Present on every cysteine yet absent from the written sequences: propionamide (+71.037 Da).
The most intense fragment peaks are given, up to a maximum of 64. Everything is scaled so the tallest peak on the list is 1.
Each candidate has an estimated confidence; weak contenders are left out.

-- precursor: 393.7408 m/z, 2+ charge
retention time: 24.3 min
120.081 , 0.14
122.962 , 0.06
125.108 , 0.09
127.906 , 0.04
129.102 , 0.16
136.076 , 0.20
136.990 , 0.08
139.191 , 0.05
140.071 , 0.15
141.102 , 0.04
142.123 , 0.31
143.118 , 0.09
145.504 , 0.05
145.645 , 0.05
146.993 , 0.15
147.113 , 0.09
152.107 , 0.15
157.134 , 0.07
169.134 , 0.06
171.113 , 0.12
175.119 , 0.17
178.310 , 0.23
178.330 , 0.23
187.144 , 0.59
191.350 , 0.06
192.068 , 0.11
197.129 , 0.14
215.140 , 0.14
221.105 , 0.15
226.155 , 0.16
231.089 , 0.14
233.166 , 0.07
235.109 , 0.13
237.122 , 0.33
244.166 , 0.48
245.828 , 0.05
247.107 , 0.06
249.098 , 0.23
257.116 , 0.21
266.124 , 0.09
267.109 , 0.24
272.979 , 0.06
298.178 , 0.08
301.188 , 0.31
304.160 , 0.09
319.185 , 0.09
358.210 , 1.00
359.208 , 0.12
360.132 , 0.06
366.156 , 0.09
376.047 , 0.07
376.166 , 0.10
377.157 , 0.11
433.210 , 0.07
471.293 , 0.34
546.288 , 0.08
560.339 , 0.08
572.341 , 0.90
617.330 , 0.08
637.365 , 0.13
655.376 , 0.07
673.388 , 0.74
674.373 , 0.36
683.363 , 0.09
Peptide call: LTTIGGPK, high, 99%
Modifications: none
Calculated mass: 785.4647 Da
Precursor error: +3.0 ppm
Backbone bonds with an ion: 7 of 7
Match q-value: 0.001
Precursor neutral mass: 785.467 Da
Termini: one end was not made by the enzyme
Marked peaks: y1-H2O (129.102), int(IG-CO) (143.118), y1 (147.113), int(IG) (171.113), a2 (187.144), b2-H2O (197.129), b2 (215.140), y2-H2O (226.155), y2 (244.166), b3-H2O (298.178), y3 (301.188), y4 (358.210), y5 (471.293), y6 (572.341), y7-H2O (655.376), y7 (673.388)

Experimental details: The study asks how the meiotic recombinase DMC1 of Arabidopsis is ubiquitinated and degraded. Recombinant DMC1 expressed in and purified from E. coli was ubiquitinated in vitro and analysed by LC-MS/MS to map ubiquitinated lysines. Sample details: organism: Arabidopsis thaliana; material: recombinant DMC1 protein purified from Escherichia coli; treatment: in vitro ubiquitination assay. For digestion, trypsin was used. These spectra were measured on Orbitrap Fusion Lumos.